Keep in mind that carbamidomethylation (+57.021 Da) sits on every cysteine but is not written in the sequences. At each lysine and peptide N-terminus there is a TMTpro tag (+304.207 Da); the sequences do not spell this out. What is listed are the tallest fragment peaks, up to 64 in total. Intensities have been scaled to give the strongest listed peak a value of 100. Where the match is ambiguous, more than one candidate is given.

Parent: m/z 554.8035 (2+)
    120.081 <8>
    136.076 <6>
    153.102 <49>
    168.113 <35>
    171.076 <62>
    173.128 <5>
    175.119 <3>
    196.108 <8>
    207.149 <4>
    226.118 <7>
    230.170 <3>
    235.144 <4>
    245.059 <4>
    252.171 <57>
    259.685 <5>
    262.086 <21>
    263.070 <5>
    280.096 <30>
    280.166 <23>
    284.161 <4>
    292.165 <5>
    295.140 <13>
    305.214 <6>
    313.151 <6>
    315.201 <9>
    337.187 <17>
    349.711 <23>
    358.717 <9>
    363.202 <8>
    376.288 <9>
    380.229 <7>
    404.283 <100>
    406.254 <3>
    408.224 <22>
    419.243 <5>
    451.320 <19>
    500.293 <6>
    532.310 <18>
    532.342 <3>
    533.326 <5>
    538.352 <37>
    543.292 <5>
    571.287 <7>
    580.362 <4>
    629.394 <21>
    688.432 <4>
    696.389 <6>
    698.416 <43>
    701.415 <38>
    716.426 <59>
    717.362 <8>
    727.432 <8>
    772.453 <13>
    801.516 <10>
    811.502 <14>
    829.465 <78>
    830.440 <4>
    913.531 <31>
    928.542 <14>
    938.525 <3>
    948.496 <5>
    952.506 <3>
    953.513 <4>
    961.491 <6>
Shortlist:
1) VPQSICT (90%)
Mods: only the fixed ones; Elemental formula: C41[13C]7H82N10[15N]2O15S; Calculated monoisotopic mass: 1107.5919 Da; Precursor error: +0.5 ppm; Bonds covered: 4 of 6; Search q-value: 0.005; Species: Mus musculus; Neutral mass: 1107.592 Da; Specificity: one end was not made by the enzyme
Peak identities:
404.283: b1
716.426: b4
698.416: b4-18
280.096: y2
629.394: b3
262.086: y2-18
811.502: b5-18
295.140: int PQS-18
376.288: a1
313.151: int PQS
305.214: cleaved tag
688.432: a4

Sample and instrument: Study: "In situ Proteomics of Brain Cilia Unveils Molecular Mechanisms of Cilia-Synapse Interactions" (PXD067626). The sample was obtained from Mus musculus. Conditions of this sample: extract: streptavidin-enriched biotinylated proteins; fraction: fraction 5. The proteins were cleaved with trypsin. Tandem mass spectra were obtained by HCD.